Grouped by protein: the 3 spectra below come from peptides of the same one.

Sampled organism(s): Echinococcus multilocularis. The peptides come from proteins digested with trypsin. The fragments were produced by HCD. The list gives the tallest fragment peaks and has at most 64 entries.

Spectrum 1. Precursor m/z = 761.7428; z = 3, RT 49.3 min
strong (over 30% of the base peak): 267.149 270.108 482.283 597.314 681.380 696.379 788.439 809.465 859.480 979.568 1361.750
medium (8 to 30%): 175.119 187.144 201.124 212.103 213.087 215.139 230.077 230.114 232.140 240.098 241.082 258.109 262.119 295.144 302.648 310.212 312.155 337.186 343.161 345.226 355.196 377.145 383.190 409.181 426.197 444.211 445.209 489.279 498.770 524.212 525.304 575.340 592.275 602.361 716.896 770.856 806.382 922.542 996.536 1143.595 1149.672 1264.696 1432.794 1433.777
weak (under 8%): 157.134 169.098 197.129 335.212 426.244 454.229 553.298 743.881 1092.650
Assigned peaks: y1 = 175.119, y2 = 232.140, y3 = 345.226, y4 = 482.283, y5 = 597.314, y6 = 696.379, y7 = 809.465, y8 = 922.542, y9 = 979.568, y10 = 1092.650, y11 = 1149.672, y11²⁺ = 575.340, y12 = 1264.696, y13 = 1361.750, y13²⁺ = 681.380, y14 = 1432.794, y14²⁺ = 716.896, b2 = 295.144, b4 = 524.212, a2 = 267.149, internal AP = 169.098, internal LT-CO = 187.144, internal LT-H2O = 197.129, internal PD = 213.087, internal LT = 215.139, internal ND = 230.077, internal FN = 262.119, internal PDG = 270.108, internal NDL = 343.161, internal FND = 377.145, internal PDGI = 383.190, internal NDLT = 444.211, internal PDGIGL = 553.298
Best match: FFNDLTIAPDGIGLLVDHLGR
How sure: 99%

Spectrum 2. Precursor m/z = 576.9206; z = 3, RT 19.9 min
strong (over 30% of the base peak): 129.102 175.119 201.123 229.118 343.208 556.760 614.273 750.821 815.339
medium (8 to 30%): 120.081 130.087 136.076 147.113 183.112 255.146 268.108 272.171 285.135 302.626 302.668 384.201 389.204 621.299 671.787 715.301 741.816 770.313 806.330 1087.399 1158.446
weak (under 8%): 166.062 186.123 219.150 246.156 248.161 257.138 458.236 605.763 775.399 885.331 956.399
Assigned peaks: y1 = 175.119, y2 = 272.171, y3 = 343.208, y4 = 458.236, y5 = 621.299, y6²⁺ = 389.204, y9²⁺ = 556.760, y10²⁺ = 614.273, y11²⁺ = 671.787, y12²⁺ = 715.301, y13²⁺ = 750.821, y14²⁺ = 815.339, b2 = 229.118, y2-NH3 = 255.146, y10-NH3²⁺ = 605.763, y13-H2O²⁺ = 741.816, y14-H2O²⁺ = 806.330, a2 = 201.123, immonium Y = 136.076
Best match: VEASDDGYDRYDAPR
How sure: 99%

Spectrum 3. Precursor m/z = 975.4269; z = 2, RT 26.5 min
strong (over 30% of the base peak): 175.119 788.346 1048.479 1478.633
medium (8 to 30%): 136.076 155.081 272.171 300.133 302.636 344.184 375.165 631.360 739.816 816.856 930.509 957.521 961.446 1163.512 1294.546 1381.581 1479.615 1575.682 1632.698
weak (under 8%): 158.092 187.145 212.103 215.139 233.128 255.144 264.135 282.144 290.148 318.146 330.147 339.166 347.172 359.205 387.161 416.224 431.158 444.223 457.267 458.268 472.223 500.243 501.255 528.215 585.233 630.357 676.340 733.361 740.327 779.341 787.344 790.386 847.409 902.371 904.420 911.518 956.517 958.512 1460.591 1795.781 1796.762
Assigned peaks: y1 = 175.119, y2 = 272.171, y3 = 359.205, y4 = 416.224, y6 = 676.340, y7 = 733.361, y8 = 790.386, y9 = 847.409, y10 = 904.420, y11 = 961.446, y12 = 1048.479, y13 = 1163.512, y14 = 1294.546, y15 = 1381.581, y16 = 1478.633, y16²⁺ = 739.816, y17 = 1575.682, y17²⁺ = 788.346, y18 = 1632.698, y18²⁺ = 816.856, y19 = 1795.781, b2 = 155.081, b3 = 318.146, b4 = 375.165, b5 = 472.223, b8 = 787.344, b9 = 902.371, y1-NH3 = 158.092, y2-NH3 = 255.144, y17-H2O²⁺ = 779.341, b3-H2O = 300.133, a3 = 290.148, a4 = 347.172, a5 = 444.223, internal GGP = 212.103, internal PPS-H2O = 264.135, internal PPS = 282.144, internal GPPS = 339.166, internal PSMD = 431.158, internal PPSMD = 528.215, immonium Y = 136.076
Best match: GPYGPPSMDSGGGGGPYGSPR
How sure: 99%

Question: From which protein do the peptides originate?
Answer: Heterolocus tagous nuclear ribonucleoprotein (EmuJ_000083900, A0A087VXY3).

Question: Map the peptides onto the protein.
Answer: FFNDLTIAPDGIGLLVDHLGR (119-139), GPYGPPSMDSGGGGGPYGSPR (266-286), VEASDDGYDRYDAPR (501-515).

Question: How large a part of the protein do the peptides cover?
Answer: Coverage = 57/539 residues = 11%.